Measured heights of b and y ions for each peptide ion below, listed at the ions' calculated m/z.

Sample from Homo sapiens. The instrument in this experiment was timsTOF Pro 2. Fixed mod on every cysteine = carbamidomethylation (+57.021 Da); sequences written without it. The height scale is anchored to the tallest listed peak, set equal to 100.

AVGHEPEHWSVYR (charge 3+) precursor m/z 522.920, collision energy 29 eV
338.182:74 y2
494.236:44 b5
524.283:76 y4
698.823:100 y11²⁺
710.362:36 y5
720.331:53 b7
1073.516:70 y8

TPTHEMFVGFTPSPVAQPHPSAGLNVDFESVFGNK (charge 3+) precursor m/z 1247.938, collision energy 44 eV
318.177:85 y3
437.214:63 b4
840.915:50 y16²⁺
844.366:70 b7
943.434:79 b8
957.971:49 y18²⁺
1000.456:71 b9
1147.524:61 b10
1248.572:100 b11
1255.595:10 y11

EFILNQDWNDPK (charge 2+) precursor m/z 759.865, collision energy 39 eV
277.118:29 b2
390.202:72 b3
473.235:62 y4
617.329:64 b5
659.315:81 y5
745.388:28 b6
774.342:74 y6
902.400:36 y7
1016.443:66 y8
1046.494:41 b8
1129.527:100 y9

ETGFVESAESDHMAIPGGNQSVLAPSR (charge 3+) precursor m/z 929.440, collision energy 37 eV
359.204:81 y3
430.241:61 y4
534.256:68 b5
591.815:78 y12²⁺
642.393:44 y6
648.357:90 y13²⁺
729.425:46 y7
746.306:65 b14²⁺
802.849:23 b15²⁺
817.925:100 y16²⁺
1085.570:31 y11
1182.623:35 y12

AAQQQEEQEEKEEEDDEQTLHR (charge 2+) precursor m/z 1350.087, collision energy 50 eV
654.368:100 y5
783.411:68 y6
913.401:45 b8
1400.592:44 y11
1528.687:31 y12

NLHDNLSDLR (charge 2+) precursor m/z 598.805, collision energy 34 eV
288.203:100 y2
403.230:86 y3
480.220:46 b4
490.262:80 y4
594.263:74 b5
707.347:65 b6
717.389:68 y6
832.416:70 y7
909.406:35 b8
969.475:83 y8

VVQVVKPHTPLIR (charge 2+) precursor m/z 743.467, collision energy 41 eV
327.203:42 b3
426.271:64 b4
498.340:18 y4
525.340:21 b5
599.388:23 y5
736.446:21 y6
750.487:25 b7
833.499:100 y7
961.594:46 y8
988.594:18 b9
1060.663:38 y9
1159.731:3 y10

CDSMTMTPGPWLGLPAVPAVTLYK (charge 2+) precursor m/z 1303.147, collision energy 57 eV
423.260:68 y3
494.137:60 b4
524.308:35 y4
595.185:100 b5
623.376:36 y5
726.226:46 b6
791.466:46 y7
827.273:60 b7
890.535:60 y8
981.347:39 b9
1058.625:39 y10
1228.730:38 y12
1264.479:50 b11
1341.814:51 y13
1377.564:19 b12
1547.669:64 b14

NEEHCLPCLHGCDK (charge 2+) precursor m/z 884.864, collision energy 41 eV
422.170:53 y3
479.192:61 y4
510.194:73 b4
670.225:100 b5
783.309:44 b6
889.365:69 y7
986.418:44 y8
1259.533:57 y10
1396.592:55 y11

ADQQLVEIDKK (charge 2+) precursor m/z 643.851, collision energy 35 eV
187.071:60 b2
275.208:55 y2
315.130:60 b3
390.235:29 y3
443.188:39 b4
556.273:46 b5
632.361:100 y5
655.341:46 b6
731.430:69 y6
784.384:73 b7
844.514:20 y7
972.572:42 y8

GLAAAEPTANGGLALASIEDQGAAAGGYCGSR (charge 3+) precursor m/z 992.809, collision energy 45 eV
756.309:97 y7
782.404:67 b9
827.346:48 y8
898.384:69 y9
969.421:71 y10
1026.442:33 y11
1123.574:100 b13
1194.611:78 b14
1269.528:75 y13
1307.695:51 b15
1398.570:66 y14